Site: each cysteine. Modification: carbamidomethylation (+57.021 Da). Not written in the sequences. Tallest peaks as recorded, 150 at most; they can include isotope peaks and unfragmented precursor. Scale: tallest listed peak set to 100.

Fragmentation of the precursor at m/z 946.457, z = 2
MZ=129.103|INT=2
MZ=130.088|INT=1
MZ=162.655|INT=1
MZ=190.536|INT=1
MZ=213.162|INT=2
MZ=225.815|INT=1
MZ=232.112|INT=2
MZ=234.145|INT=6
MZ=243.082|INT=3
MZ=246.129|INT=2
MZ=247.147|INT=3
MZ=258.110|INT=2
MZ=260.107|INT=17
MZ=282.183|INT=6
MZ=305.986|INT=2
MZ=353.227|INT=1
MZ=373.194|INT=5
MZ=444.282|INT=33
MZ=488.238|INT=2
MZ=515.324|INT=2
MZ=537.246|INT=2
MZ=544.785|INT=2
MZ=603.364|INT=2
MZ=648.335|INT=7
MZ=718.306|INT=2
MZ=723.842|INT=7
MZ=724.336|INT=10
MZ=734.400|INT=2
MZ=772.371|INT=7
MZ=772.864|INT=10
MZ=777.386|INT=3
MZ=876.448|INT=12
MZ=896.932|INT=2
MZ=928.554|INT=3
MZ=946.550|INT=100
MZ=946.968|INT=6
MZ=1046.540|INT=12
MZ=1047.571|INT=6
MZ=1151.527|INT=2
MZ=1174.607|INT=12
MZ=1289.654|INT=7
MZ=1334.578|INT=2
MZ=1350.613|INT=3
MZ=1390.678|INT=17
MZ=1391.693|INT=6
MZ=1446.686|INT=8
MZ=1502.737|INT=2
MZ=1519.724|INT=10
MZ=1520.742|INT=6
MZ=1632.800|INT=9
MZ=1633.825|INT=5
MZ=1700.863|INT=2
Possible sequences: {"VCLETDQGIVESEERK": "99%"}
Chemical formula: C77H130N22O31S | Calculated mass: 1890.8993 Da | Share of listed intensity explained: 32% | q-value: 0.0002 | Source protein: Golgi resident protein GCP60 isoform X1 (LOC113496039, A0A7E5VRJ0) | Organism: Trichoplusia ni | Observed mass: 1890.899 Da
Interpreted peaks: 129.10 is y1-H2O+; 130.09 is y1-NH3+; 213.16 is internal IV; 232.11 is a2+; 260.11 is b2+; 373.19 is b3+; 648.34 is y5+; 718.31 is b6+; 777.39 is y6+; 876.45 is y7+; 896.93 is y15++; 1046.54 is y9+; 1174.61 is y10+; 1289.65 is y11+; 1390.68 is y12+; 1519.72 is y13+; 1632.80 is y14+

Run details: Species listed for the study: Spodoptera frugiperda and Trichoplusia ni. Experimental condition: strain: High Five; material: cells; extract: tryptic peptides, high pH reversed-phase prefractionated; method: MaxQuant Andromeda peak list, HCD FTMS. The protease here was trypsin. Charge deconvolution was applied to those fragments whose charge was readable.